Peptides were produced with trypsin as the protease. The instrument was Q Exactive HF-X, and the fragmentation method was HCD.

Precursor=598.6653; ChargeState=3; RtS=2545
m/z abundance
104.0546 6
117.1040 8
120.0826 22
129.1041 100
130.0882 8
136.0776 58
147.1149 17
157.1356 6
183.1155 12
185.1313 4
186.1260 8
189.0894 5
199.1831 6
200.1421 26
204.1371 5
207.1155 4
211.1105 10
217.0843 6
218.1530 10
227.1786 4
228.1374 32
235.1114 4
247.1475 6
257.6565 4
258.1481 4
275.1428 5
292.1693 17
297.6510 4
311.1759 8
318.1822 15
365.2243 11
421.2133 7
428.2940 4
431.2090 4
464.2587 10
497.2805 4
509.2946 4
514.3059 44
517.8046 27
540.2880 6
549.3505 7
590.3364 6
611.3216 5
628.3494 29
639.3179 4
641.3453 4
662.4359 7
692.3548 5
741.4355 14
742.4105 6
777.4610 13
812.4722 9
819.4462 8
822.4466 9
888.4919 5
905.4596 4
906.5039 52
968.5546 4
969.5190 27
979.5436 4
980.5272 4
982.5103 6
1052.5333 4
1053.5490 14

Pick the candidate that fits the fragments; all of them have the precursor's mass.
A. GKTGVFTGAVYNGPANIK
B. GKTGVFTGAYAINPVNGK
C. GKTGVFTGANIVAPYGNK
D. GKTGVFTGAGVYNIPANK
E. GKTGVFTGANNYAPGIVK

Pick B, GKTGVFTGAYAINPVNGK. Matched ions (b and y): 4 for A, 13 for B, 5 for C, 4 for D and 4 for E.

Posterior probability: 0.99
Identified fragments:
* 120.0826 = imm F
* 129.1041 = y1-H2O
* 130.0882 = y1-NH3
* 136.0776 = imm Y
* 147.1149 = y1
* 186.1260 = b2
* 204.1371 = y2
* 257.6565 = y5²⁺
* 258.1481 = internal TGV
* 311.1759 = internal NPV
* 318.1822 = y3
* 497.2805 = y5-NH3
* 514.3059 = y5
* 590.3364 = b6
* 611.3216 = y6-NH3
* 628.3494 = y6
* 741.4355 = y7
* 812.4722 = y8
* 819.4462 = b9
* 982.5103 = b10
* 1053.5490 = b11
Probable second peptide in the scan: YKEDIALFAK, 2+, precursor 599.34. Ions: y2 218.1530, b2 292.1693, y3 365.2243, b3 421.2133, y5 549.3505, y6 662.4359, y7 777.4610, y8 906.5039, b8 980.5272